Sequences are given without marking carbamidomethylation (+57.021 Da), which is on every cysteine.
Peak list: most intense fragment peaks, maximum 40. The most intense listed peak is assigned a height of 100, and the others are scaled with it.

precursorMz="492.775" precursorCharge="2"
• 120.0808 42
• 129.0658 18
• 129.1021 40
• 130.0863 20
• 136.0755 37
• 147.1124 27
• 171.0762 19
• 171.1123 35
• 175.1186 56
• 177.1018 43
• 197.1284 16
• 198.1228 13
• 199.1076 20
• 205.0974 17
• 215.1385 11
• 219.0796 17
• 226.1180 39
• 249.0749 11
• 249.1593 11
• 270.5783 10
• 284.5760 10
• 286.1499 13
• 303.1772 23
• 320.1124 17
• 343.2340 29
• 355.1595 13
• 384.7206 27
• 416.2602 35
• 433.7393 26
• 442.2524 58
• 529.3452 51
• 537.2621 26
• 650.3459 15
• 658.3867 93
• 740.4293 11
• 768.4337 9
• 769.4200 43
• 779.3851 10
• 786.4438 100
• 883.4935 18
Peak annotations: a2 (171.1123), y1 (175.1186), int(PQ-CO) (198.1228), b2 (199.1076), int(PQ) (226.1180), y2-NH3 (286.1499), y2 (303.1772), int(PQE) (355.1595), y6-H2O(2+) (384.7206), y3 (416.2602), y7-NH3(2+) (433.7393), y7(2+) (442.2524), y4 (529.3452), y5 (658.3867), y6-H2O (768.4337), y6-NH3 (769.4200), y6 (786.4438), y7 (883.4935)
Proposed sequence: TPQELLQR (confidence 99%)
Chemical formula: C42H73N13O14
Calculated mass: 983.5400 Da
Share of listed intensity explained: 59%
Protein: Adenylate kinase 9 (Ak9, G3UYQ4)
Protein positions: 847-854
Protein's organism: Mus musculus
Measured neutral mass: 983.535 Da
Residues the ladder does not order: none

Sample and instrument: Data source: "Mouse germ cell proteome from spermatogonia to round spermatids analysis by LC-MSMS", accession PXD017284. organism=Mus musculus. Experimental condition: material: male germ cells; time: round spermatids; fraction: fraction 1. The protease here was trypsin. Note that the data were acquired on Q Exactive HF with HCD fragmentation.